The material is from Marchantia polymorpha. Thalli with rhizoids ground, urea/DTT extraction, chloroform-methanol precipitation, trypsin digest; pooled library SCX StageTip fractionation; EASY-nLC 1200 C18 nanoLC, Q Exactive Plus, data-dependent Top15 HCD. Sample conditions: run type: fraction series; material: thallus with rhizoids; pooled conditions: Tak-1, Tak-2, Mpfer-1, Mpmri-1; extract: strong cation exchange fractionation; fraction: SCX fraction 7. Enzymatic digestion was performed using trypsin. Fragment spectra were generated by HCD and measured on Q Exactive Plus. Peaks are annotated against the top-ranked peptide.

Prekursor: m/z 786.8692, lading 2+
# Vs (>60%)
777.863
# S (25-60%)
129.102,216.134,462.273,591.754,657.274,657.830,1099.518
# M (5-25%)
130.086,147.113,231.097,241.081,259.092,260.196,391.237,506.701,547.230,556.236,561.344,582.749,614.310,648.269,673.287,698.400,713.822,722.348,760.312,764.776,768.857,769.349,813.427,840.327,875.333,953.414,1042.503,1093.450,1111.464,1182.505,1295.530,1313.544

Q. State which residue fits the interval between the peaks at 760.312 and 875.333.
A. The interval measures 115.021 and matches aspartate (D), residue mass 115.027.

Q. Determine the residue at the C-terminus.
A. Lysine, K.

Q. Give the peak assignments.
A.
| m/z | ion |
|---|---|
| 147.11 | y1 |
| 260.20 | y2 |
| 391.24 | y3 |
| 462.27 | y4 |
| 561.34 | y5 |
| 698.40 | y6 |
| 813.43 | y7 |
| 1042.50 | y9 |
| 1099.52 | y10 |
| 614.31 | y11²⁺ |
| 657.83 | y12²⁺ |
| 722.35 | y13²⁺ |
| 259.09 | b2 |
| 760.31 | b7 |
| 875.33 | b8 |
| 506.70 | b9²⁺ |
| 1111.46 | b10 |
| 556.24 | b10²⁺ |
| 1182.51 | b11 |
| 591.75 | b11²⁺ |
| 1313.54 | b12 |
| 657.27 | b12²⁺ |
| 713.82 | b13²⁺ |
| 129.10 | y1-H2O |
| 130.09 | y1-NH3 |
| 241.08 | b2-H2O |
| 1093.45 | b10-H2O |
| 547.23 | b10-H2O²⁺ |
| 582.75 | b11-H2O²⁺ |
| 1295.53 | b12-H2O |
| 648.27 | b12-H2O²⁺ |
| 231.10 | a2 |
| 777.86 | precursor-H2O²⁺ |
| 216.13 | internal SK |

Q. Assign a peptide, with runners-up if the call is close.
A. {"EESKGNDDHVAMIK": "firm, 99%"}

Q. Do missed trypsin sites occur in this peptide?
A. 1 altogether: after K4.

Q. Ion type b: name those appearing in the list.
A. b2, b7, b8, b9, b10, b11, b12 and b13.

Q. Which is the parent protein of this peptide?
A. 14-3-3 domain-containing protein (AXG93_1130s1190, A0A176VJA6), residues 76 to 89.